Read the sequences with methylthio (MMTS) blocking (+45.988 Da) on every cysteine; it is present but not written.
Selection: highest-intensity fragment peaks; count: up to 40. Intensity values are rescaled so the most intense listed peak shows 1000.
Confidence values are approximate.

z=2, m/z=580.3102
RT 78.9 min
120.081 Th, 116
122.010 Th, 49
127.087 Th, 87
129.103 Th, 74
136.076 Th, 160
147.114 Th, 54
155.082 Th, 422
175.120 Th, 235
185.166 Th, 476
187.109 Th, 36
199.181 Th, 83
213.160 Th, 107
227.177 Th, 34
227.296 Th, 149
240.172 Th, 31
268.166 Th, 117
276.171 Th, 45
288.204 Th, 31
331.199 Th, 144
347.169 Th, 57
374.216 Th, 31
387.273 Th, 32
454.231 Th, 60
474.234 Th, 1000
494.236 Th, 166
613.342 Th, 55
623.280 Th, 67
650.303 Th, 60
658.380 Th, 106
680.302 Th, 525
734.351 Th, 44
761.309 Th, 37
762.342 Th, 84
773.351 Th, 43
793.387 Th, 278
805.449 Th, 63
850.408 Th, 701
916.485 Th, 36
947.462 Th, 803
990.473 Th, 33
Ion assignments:
175.120,y1 +R
347.169,y3 +GD
494.236,y4 +F
623.280,y5 +E
680.302,y6 +G
793.387,y7 +L
850.408,y8 +G
947.462,y9 +P
474.234,y9²⁺
213.160,b2 +VI
185.166,a2
127.087,internal PG-CO
155.082,internal PG
268.166,internal IPG
454.231,internal PGLGE
120.081,immonium F
Putative IDs:
#1 VIPGLGEFGDR: 0.99
Modifications: none
Theoretical neutral mass: 1158.6033 Da
Mass error: +2.2 ppm
Explained intensity: 77%
Bonds covered: 8 of 10
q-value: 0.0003
Measured neutral mass: 1158.606 Da
Order taken from the database: V1-I2, G9-D10

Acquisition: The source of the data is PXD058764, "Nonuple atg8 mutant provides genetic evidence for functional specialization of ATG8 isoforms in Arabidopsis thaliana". Origin (species): Arabidopsis thaliana. Sample conditions: strain: Col-0; material: seedlings, 7-day-old; extract: streptavidin pull-down of biotinylated proteins, on-bead trypsin digest. The peptides come from proteins digested with trypsin. Mass spectrometer: Orbitrap Exploris 480. Fragmentation method: HCD.